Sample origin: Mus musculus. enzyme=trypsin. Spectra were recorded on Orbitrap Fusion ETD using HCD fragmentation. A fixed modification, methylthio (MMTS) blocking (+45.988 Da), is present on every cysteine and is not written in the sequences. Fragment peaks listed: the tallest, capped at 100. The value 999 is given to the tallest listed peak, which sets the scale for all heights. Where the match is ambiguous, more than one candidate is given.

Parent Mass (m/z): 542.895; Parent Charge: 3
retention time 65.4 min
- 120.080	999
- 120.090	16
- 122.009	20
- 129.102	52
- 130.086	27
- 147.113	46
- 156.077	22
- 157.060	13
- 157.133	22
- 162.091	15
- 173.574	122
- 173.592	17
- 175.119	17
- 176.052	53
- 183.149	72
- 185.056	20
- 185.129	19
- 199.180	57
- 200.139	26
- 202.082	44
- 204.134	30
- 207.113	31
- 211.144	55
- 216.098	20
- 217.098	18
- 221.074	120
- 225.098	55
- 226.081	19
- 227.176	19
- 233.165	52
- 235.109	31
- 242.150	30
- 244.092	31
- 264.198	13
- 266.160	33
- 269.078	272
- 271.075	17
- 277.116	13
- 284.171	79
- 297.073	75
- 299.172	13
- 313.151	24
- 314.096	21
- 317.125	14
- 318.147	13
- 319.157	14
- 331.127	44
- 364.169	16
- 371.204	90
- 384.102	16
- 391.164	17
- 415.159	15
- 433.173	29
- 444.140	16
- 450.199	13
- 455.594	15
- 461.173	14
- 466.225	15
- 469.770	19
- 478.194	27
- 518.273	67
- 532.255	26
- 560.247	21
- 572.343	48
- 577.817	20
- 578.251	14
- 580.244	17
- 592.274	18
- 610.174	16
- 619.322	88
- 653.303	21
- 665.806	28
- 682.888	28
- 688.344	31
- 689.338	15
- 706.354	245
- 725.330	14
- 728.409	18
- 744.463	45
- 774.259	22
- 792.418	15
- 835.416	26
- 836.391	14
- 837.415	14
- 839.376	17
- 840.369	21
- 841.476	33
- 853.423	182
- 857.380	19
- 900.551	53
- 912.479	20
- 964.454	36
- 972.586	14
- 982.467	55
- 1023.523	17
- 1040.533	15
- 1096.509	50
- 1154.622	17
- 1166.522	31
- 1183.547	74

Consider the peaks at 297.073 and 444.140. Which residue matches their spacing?
Gap of 147.067 observed, consistent with residue mass 147.068 for phenylalanine (F).

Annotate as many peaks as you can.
[(147.113, "y1+"), (284.171, "y2+"), (371.204, "y3+"), (518.273, "y4+"), (619.322, "y5+"), (706.354, "y6+"), (853.423, "y7+"), (982.467, "y8+"), (1096.509, "y9+"), (1183.547, "y10+"), (592.274, "y10++"), (665.806, "y11++"), (297.073, "b2+"), (444.140, "b3+"), (774.259, "b6+"), (129.102, "y1-H2O+"), (130.086, "y1-NH3+"), (266.160, "y2-H2O+"), (688.344, "y6-H2O+"), (835.416, "y7-H2O+"), (836.391, "y7-NH3+"), (964.454, "y8-H2O+"), (1166.522, "y10-NH3+"), (269.078, "a2+"), (202.082, "SN internal"), (207.113, "FS-CO internal"), (216.098, "NE-CO internal"), (217.098, "FS-H2O internal"), (225.098, "SH internal"), (226.081, "NE-H2O internal"), (235.109, "FS internal"), (244.092, "NE internal"), (277.116, "EF internal"), (331.127, "SNE internal"), (391.164, "NEF internal"), (478.194, "FSNE internal"), (120.080, "imm. F")]

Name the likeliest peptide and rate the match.
FCFSNEFSTFSHK (very high)

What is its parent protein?
Transmembrane emp24 domain-containing protein 3 (Tmed3, Q78IS1), residues 104 to 116.

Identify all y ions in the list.
y1, y2, y3, y4, y5, y6, y7, y8, y9, y10 and y11.